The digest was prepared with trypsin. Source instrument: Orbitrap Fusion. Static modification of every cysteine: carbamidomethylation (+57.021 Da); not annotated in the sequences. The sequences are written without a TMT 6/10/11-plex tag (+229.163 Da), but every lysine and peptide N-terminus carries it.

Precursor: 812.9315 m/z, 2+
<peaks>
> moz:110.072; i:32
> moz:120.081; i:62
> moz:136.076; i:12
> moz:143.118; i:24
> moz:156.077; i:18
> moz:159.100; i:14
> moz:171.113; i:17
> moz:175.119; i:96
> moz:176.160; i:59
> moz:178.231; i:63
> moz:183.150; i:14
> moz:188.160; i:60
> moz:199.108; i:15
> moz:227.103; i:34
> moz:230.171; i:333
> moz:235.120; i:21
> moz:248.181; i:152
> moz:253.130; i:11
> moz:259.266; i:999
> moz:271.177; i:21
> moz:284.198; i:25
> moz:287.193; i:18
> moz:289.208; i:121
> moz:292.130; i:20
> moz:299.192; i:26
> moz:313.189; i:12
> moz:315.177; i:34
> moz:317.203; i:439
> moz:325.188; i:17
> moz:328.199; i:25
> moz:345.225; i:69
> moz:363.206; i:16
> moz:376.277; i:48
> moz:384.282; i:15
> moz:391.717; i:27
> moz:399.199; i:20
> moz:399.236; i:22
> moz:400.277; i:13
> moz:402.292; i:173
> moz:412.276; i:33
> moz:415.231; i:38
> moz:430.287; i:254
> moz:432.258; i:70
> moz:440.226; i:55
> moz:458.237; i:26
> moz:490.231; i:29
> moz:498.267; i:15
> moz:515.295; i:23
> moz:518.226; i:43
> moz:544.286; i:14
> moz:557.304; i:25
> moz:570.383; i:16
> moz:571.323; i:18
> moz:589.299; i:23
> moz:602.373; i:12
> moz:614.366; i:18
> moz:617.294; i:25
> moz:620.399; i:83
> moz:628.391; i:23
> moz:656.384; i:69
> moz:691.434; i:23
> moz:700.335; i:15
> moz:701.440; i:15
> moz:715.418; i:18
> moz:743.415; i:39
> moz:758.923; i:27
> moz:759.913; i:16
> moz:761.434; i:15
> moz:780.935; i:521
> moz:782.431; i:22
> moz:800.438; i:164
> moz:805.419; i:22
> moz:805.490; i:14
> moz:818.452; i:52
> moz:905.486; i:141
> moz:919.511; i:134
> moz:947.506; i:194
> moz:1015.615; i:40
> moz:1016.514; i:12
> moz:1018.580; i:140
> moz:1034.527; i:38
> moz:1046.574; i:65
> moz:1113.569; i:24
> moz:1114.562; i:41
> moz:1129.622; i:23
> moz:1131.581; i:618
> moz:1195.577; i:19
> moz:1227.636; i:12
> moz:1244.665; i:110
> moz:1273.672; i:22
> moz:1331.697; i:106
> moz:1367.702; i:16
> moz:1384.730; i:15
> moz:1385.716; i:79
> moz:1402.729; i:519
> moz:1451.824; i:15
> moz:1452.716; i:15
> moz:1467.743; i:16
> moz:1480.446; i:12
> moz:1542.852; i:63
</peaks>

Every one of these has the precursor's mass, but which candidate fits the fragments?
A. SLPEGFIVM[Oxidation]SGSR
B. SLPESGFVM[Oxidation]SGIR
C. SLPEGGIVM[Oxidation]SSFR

B fits best.

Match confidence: 0.99
Ions assigned: {"120.08": "imm F", "175.12": "y_1", "230.17": "tag ion", "271.18": "y_2-NH3", "289.21": "a_1", "292.13": "SGF internal", "317.20": "b_1", "328.20": "y_3-NH3", "345.23": "y_3", "402.29": "a_2", "412.28": "b_2-H2O", "415.23": "y_4-NH3", "430.29": "b_2", "432.26": "y_4", "515.30": "y_5-CH4SO", "518.23": "PESGF internal", "614.37": "y_6-CH4SO", "617.29": "PESGFV internal", "628.39": "a_4", "656.38": "b_4", "715.42": "a_5", "743.42": "b_5", "761.43": "y_7-CH4SO", "780.94": "parent-CH4SO++", "782.43": "b_6-H2O", "800.44": "b_6", "818.45": "y_8-CH4SO", "905.49": "y_9-CH4SO", "919.51": "a_7", "947.51": "b_7", "1018.58": "a_8", "1034.53": "y_10-CH4SO", "1046.57": "b_8", "1131.58": "y_11-CH4SO", "1195.58": "y_11", "1244.67": "y_12-CH4SO", "1273.67": "b_11-CH4SO"}